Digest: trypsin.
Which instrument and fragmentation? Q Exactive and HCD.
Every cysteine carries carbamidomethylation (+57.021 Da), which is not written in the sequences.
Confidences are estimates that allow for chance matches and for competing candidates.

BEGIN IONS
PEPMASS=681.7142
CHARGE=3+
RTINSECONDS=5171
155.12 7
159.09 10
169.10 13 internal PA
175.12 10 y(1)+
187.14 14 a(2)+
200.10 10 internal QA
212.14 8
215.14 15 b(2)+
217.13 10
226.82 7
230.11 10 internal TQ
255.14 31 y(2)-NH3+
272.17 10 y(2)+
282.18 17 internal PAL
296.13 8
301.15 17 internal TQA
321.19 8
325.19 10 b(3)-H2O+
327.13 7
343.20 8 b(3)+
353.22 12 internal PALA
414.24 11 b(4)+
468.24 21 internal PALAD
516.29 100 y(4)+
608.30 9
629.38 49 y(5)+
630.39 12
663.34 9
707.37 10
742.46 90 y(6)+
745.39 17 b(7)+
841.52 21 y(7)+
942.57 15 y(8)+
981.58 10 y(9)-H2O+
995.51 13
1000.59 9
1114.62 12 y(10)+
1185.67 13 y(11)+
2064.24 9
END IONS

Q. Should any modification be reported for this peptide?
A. Modifications to report: none.

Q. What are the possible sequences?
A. ITQAYPALADGTVLLPFPR
Certainty: high, 99%

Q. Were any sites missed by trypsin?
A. None.

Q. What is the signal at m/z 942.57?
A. The peak at m/z 942.57 is y(8)+: the last 8 residues (TVLLPFPR), charge 1+.